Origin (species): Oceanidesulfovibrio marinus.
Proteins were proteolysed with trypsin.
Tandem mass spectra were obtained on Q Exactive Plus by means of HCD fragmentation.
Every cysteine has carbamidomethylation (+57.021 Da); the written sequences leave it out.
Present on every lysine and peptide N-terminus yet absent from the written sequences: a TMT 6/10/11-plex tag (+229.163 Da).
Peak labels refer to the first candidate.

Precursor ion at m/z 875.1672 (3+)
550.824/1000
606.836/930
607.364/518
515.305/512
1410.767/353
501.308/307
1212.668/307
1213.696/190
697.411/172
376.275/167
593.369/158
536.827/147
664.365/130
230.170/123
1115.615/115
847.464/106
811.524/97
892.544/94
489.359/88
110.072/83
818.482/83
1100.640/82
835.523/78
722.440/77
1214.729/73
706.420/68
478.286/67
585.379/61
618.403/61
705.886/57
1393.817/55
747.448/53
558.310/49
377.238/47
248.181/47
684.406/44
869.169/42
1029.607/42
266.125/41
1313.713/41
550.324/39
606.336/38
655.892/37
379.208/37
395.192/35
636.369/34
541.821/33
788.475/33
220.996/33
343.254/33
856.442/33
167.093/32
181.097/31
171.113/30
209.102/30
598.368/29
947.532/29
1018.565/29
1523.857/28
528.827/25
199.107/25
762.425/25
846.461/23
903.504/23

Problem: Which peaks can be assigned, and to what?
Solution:
376.275: y1
489.359: y2
618.403: y3
747.448: y4
818.482: y5
947.532: y6
1018.565: y7
1115.615: y8
558.310: y8²⁺
1212.668: y9
606.836: y9²⁺
1313.713: y10
1410.767: y11
705.886: y11²⁺
1523.857: y12
762.425: y12²⁺
343.254: b1
585.379: b3
722.440: b4
835.523: b5
892.544: b6
1029.607: b7
515.305: b7²⁺
1100.640: b8
550.824: b8²⁺
607.364: b9²⁺
655.892: b10²⁺
706.420: b11²⁺
903.504: b15²⁺
541.821: b8-H2O²⁺
1393.817: b11-H2O
697.411: b11-H2O²⁺
869.169: precursor-H2O³⁺
171.113: int LG
181.097: int PT-H2O
199.107: int PT
209.102: int HA
266.125: int GHA
379.208: int LGHA
395.192: int PPAE
110.072: immonium H
230.170: tag ion

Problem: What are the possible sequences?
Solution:
- LLEHLGHALPTPPAEAEELK (prob. 99%)

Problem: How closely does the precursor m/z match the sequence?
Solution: Taking 875.1668 as the calculated m/z, the error equals +0.4 ppm.

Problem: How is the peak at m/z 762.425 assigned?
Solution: Ion: y12²⁺. m/z: 762.425. Corresponds to the last 12 residues (LPTPPAEAEELK), charge 2+.

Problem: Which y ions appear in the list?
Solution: y1, y2, y3, y4, y5, y6, y7, y8, y9, y10, y11 and y12.